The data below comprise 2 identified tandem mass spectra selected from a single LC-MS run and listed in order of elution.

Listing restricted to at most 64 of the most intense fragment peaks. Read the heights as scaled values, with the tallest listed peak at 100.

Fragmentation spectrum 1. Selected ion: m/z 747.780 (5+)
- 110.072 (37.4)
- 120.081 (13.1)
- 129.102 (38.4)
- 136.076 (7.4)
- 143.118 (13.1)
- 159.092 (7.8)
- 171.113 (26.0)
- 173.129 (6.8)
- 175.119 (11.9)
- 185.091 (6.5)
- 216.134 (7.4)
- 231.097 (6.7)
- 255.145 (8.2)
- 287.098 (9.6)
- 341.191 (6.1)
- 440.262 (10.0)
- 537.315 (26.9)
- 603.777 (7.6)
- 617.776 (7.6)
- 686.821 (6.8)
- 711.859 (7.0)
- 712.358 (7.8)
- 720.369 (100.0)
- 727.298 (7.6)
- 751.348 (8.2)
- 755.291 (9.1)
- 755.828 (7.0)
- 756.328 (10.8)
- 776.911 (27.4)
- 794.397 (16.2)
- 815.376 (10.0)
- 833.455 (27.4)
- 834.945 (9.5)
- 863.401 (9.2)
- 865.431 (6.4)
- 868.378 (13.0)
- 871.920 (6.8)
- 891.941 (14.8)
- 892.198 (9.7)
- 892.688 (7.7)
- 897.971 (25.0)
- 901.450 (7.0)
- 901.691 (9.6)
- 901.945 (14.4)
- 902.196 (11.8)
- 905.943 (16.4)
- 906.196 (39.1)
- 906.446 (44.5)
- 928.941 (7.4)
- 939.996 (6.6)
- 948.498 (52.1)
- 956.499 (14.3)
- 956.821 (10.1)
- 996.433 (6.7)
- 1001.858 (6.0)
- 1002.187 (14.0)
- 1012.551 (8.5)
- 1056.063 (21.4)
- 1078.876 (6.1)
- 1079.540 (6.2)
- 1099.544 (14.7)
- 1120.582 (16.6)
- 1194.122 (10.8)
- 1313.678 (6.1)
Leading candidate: IGGGDTTEHIQTHFESKTELLPSRPHAPC[Carbamidomethyl]PPAPR via the M+1 peak
Estimated probability: 0.90
Order taken from the database: I1-G2, G3-E8, I10-H13, P22-R24, P25-H26, P28-C29, P31-P33
Peak identities: y13^2 at 720.369, y17^2 at 948.498, imm. H at 110.072, y14^2 at 776.911, y15^2 at 833.455, y5 at 537.315, b2 at 171.113, y16^2 at 897.971, y19^2 at 1056.063, y20^2 at 1120.582, y7 at 794.397, y10 at 1099.544, y26^3 iso1 at 1002.187, a2 at 143.118, imm. F at 120.081, b9 at 868.378, y1 at 175.119, y21^2 at 1194.122, y4 at 440.262, internal-GGGD at 287.098, y18^2 at 1012.551, y2-NH3 at 255.145, y13-NH3^2 iso1 at 712.358, internal-SK at 216.134, y13-NH3^2 at 711.859, internal-TE at 231.097, y17-NH3^2 at 939.996, internal-PS at 185.091, y8 at 865.431, internal-PSR at 341.191, y26^3 at 1001.858

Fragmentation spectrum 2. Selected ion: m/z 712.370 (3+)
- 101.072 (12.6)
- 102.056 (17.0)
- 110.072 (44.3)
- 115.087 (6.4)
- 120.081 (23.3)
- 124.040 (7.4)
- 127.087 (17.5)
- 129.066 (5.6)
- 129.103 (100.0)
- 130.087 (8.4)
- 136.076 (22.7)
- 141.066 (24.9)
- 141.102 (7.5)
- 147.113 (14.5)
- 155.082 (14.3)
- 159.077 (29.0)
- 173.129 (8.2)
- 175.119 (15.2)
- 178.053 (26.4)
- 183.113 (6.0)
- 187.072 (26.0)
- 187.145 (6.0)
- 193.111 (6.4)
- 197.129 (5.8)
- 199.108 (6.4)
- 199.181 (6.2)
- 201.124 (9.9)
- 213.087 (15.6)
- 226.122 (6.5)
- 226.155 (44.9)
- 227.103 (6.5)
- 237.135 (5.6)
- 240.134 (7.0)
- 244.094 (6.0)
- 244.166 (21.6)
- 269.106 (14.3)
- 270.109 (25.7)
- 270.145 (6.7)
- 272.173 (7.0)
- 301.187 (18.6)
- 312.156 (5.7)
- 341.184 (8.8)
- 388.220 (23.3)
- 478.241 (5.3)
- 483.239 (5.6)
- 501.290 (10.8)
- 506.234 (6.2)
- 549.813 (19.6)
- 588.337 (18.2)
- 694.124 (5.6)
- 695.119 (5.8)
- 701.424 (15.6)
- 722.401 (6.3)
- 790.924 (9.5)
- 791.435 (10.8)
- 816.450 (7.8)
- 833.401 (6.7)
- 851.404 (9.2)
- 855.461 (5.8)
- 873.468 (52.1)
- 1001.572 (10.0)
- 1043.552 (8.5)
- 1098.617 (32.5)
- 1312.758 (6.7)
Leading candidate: GEGPDVHMTLPKGDISISGPK
Estimated probability: 0.90
Order taken from the database: G1-E2, P4-V6, T9-L10, S16-I17
Peak identities: y1-H2O at 129.103, y9 at 873.468, y2-H2O at 226.155, imm. H at 110.072, y11 at 1098.617, a2 at 159.077, b2 at 187.072, internal-GPD at 270.109, y4 at 388.220, y2 at 244.166, y11^2 at 549.813, y3 at 301.187, y6 at 588.337, internal-GP-CO at 127.087, imm. E at 102.056, internal-PD at 213.087, y7 at 701.424, y1 at 147.113, internal-HM at 269.106, internal-GP at 155.082, y10^2 at 501.290, y10 at 1001.572, internal-IS at 201.124, y15^2 at 790.924, y1-NH3 at 130.087, internal-IS-CO at 173.129, y8 at 816.450, y13 at 1312.758, y14^2 at 722.401, b3 at 244.094, internal-IS-H2O at 183.113, y9-H2O at 855.461, internal-PDV at 312.156, internal-VH at 237.135, internal-HMTL at 483.239

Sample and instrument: The sample analysed here came from Homo sapiens. Sample details: material: peripheral blood mononuclear cells; treatment: inflammatory stimulation; extract: nuclear proteins; method: Q Exactive LC-MS/MS. Protein digestion was performed with trypsin. Spectra were acquired by HCD fragmentation.